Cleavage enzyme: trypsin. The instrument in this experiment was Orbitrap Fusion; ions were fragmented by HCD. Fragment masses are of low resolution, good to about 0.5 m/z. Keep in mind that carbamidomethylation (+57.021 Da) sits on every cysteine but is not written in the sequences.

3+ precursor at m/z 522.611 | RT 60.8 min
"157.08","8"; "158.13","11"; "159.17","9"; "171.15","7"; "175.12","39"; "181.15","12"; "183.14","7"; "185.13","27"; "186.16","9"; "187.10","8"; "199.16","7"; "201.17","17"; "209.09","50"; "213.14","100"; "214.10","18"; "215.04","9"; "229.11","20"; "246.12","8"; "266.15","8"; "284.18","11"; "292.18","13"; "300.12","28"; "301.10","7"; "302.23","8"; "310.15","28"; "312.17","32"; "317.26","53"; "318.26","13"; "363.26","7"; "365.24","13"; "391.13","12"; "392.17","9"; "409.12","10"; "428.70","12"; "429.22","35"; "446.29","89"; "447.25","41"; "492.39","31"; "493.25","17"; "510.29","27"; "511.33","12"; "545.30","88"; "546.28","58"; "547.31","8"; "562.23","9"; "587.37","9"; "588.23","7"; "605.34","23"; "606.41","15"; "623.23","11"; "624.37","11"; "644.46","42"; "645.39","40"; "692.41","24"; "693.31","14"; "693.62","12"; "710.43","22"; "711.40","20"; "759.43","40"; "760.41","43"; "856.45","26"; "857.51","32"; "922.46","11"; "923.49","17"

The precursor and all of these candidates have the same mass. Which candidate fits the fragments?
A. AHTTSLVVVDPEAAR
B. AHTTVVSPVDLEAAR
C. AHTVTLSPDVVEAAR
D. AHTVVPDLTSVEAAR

The answer is C.

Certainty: almost certain, 99%
Fragment assignments:
175.12 → y1+
246.12 → y2+
317.26 → y3+
446.29 → y4+
545.30 → y5+
644.46 → y6+
759.43 → y7+
856.45 → y8+
428.70 → y8++
209.09 → b2+
310.15 → b3+
409.12 → b4+
510.29 → b5+
623.23 → b6+
312.17 → b6++
710.43 → b7+
922.46 → b9+
158.13 → y1-NH3+
229.11 → y2-NH3+
292.18 → b3-H2O+
605.34 → b6-H2O+
692.41 → b7-H2O+
181.15 → a2+
693.31 → b7-H2O+ M+1